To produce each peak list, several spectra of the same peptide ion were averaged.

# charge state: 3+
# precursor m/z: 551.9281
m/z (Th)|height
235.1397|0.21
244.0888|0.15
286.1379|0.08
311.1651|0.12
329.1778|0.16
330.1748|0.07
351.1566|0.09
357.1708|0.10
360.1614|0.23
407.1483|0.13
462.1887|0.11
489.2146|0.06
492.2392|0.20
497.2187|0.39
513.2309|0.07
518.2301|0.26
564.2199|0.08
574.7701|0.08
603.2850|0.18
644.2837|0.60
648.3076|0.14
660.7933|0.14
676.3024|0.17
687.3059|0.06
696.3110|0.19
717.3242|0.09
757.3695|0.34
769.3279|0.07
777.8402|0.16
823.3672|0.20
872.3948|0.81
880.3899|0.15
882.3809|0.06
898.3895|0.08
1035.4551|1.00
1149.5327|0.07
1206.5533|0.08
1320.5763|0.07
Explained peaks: 360.1614 y3 +FGH; 497.2187 y4 +H; 644.2837 y5 +F; 757.3695 y6 +L; 872.3948 y7 +D; 1035.4551 y8 +Y; 518.2301 y8^2; 574.7701 y9^2 +I; 603.2850 y10^2 +G; 1320.5763 y11 +D; 660.7933 y11^2; 696.3110 y12^2 +A; 777.8402 y13^2 +Y; 687.3059 y12-H2O^2; 235.1397 a2; 244.0888 internal-ADG; 286.1379 internal-DGI; 357.1708 internal-ADGI; 407.1483 internal-YADG; 489.2146 internal-FHFG; 513.2309 internal-DLFH
Match: VYADGIYDLFHFGH
Confidence: near certain
PTMs: none
Molecular formula: C80H104N18O21
Calculated monoisotopic mass: 1652.7623 Da
Explained intensity: 73%
Bond coverage: 11 of 13
Order not fixed by the main ion series: F12-H14

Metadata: Organism: Zea mays. Acquired with CID fragmentation.